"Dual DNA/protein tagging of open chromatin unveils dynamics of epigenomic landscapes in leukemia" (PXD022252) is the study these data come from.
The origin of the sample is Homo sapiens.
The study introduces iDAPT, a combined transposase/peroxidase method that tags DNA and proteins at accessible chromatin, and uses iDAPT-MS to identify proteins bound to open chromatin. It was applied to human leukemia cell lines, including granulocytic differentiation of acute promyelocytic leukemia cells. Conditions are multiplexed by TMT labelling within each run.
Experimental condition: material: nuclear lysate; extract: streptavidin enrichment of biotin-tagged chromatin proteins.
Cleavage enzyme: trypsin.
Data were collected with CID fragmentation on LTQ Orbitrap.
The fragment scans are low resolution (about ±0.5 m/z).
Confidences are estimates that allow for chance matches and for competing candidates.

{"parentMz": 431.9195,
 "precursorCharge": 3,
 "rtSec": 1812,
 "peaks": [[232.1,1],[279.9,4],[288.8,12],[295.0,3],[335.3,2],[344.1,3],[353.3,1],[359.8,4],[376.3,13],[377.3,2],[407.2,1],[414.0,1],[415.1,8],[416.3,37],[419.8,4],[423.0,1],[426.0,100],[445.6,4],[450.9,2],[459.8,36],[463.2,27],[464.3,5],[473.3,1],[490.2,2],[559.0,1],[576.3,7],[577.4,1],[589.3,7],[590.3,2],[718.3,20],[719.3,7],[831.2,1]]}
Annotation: 376.3 = y1; 463.2 = y2; 576.3 = y3; 288.8 = y3^2; 490.2 = b2; 589.3 = b3; 718.3 = b4; 359.8 = b4^2; 416.3 = b5^2; 459.8 = b6^2; 344.1 = y4-18^2; 426.0 = precursor-18^3; 377.3 = y1 M+1; 464.3 = y2 M+1; 577.4 = y3 M+1; 590.3 = b3 M+1; 719.3 = b4 M+1
Best hit: (+229.16)-EMVELSK(+229.16) (0.99)
Mods: a TMT 6/10/11-plex tag on the N-terminus and a TMT 6/10/11-plex tag on K7 | Chemical formula: C51[13C]8H102N10[15N]2O17S | Calculated mass: 1292.7416 Da | Error: -3.8 ppm | Bond coverage: 5 of 6 | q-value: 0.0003 | Protein's organism: Homo sapiens | Neutral mass: 1292.737 Da